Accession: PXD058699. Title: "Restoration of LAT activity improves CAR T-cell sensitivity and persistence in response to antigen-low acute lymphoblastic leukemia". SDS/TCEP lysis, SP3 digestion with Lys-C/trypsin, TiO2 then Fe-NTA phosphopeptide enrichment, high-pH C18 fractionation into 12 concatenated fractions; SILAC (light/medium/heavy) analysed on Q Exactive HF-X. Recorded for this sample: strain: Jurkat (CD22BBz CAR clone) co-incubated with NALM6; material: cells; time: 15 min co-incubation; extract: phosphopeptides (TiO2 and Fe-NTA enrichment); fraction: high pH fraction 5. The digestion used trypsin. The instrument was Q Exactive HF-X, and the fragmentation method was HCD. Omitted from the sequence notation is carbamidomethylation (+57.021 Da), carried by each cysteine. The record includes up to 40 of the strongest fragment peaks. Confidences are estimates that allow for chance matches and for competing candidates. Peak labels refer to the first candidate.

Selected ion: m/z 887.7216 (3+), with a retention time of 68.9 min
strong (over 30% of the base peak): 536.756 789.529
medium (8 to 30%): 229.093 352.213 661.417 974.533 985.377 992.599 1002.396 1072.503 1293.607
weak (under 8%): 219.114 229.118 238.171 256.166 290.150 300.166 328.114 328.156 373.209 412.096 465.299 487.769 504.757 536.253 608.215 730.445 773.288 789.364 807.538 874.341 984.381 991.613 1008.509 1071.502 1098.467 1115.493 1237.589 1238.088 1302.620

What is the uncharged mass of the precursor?
A neutral mass of 2660.143 Da follows from (m/z − 1.00728) × 3.

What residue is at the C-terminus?
The residue is lysine (K).

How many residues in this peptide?
Residue count: 23.

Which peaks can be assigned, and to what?
238.171,y2
352.213,y3
465.299,y4
661.417,y6
1072.503,y9
536.756,y9++
229.118,b2
773.288,b7
874.341,b8
1002.396,b9
1115.493,b10
730.445,y7-H3PO4
974.533,y9-H3PO4
1008.509,y9-CH4SO
487.769,y9-H3PO4++
504.757,y9-CH4SO++
984.381,b9-H2O
985.377,b9-NH3
1098.467,b10-NH3
412.096,internal PM[+15.9949]S[+79.9663]
608.215,internal PM[+15.9949]S[+79.9663]PV

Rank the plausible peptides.
IDEDGENTQIEDTEPM[+15.9949]S[+79.9663]PVLNSK[+4.0251]
Confidence in the match: confident, 99%

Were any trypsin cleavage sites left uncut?
Missed sites: 0.

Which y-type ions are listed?
y2, y3, y4, y6 and y9.